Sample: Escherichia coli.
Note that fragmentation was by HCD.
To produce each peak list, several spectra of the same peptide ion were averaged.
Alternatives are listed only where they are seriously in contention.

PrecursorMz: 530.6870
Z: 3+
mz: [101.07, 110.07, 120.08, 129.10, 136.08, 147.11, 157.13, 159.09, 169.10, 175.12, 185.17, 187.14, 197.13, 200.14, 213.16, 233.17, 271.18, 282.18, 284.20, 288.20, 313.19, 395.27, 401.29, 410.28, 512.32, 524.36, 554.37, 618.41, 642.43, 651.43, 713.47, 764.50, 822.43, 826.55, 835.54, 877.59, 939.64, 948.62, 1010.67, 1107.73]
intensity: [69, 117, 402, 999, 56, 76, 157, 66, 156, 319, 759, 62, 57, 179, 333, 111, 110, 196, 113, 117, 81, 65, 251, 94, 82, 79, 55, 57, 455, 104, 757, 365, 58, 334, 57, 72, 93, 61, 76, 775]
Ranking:
#1 VLAAKPAIIALQIIR, near certain, 99%
PTMs: none; Calculated monoisotopic mass: 1589.0392 Da; Backbone bonds with an ion: 12 of 14
Ion assignments:
  101.07 imm Q
  169.10 internal-PA
  175.12 y1+
  185.17 a2+
  200.14 internal-AK
  213.16 b2+
  233.17 b5-H2O++
  271.18 y2-NH3+
  282.18 b6-NH3++
  284.20 b3+
  288.20 y2+
  313.19 internal-ALQ
  395.27 internal-PAII
  401.29 y3+
  410.28 internal-KPAI
  512.32 y4-NH3+
  554.37 y10++
  618.41 y11++
  642.43 y5+
  651.43 b7+
  713.47 y6+
  764.50 b8+
  826.55 y7+
  877.59 b9+
  939.64 y8+
  948.62 b10+
  1010.67 y9+
  1107.73 y10+